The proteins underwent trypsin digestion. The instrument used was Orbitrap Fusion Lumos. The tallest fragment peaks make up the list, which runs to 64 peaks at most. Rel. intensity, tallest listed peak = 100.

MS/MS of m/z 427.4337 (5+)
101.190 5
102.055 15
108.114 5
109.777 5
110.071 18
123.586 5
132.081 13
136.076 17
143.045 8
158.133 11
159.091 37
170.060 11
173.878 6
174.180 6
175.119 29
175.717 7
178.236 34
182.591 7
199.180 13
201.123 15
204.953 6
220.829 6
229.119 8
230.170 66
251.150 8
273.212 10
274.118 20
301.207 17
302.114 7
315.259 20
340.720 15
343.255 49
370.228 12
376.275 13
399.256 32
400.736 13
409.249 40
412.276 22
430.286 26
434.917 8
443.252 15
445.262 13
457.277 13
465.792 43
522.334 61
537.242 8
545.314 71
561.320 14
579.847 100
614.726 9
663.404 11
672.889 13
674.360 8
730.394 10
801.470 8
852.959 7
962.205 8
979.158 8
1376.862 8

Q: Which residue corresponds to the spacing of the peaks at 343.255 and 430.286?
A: The residue matching the gap of 87.031 is serine (S), residue mass 87.032.

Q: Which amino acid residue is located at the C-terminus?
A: Arginine, written R.

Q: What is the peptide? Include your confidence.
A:
  [+229.1629]-ISDEDWDIIHRVHLR (high)

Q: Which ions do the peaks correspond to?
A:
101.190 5 ?
102.055 15 E immonium
108.114 5 ?
109.777 5 ?
110.071 18 H immonium
123.586 5 ?
132.081 13 ?
136.076 17 ?
143.045 8 ?
158.133 11 ?
159.091 37 W immonium
170.060 11 ?
173.878 6 ?
174.180 6 ?
175.119 29 y1
175.717 7 ?
178.236 34 ?
182.591 7 ?
199.180 13 ?
201.123 15 internal DI-CO
204.953 6 ?
220.829 6 ?
229.119 8 internal DI
230.170 66 intact tag
251.150 8 internal IH
273.212 10 ?
274.118 20 internal DW-CO
301.207 17 ?
302.114 7 internal DW
315.259 20 a1
340.720 15 y5++
343.255 49 b1
370.228 12 ?
376.275 13 ?
399.256 32 ?
400.736 13 y6-NH3++
409.249 40 y6++
412.276 22 b2-H2O
430.286 26 b2
434.917 8 ?
443.252 15 ?
445.262 13 ?
457.277 13 y7-NH3++
465.792 43 y7++
522.334 61 y8++
537.242 8 ?
545.314 71 b3
561.320 14 ?
579.847 100 y9++
614.726 9 ?
663.404 11 y5-NH3
672.889 13 y10++
674.360 8 b4
730.394 10 y11++
801.470 8 ?
852.959 7 ?
962.205 8 ?
979.158 8 ?
1376.862 8 ?

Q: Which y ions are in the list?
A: y1, y5, y6, y7, y8, y9, y10 and y11.

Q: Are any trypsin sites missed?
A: The number of missed sites is 1: after R11.

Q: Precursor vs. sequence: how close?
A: Taking 427.4339 as the calculated m/z, the error equals -0.4 ppm.

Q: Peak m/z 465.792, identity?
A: Ion: y7++. m/z: 465.792. Corresponds to the last 7 residues (IHRVHLR), charge 2+.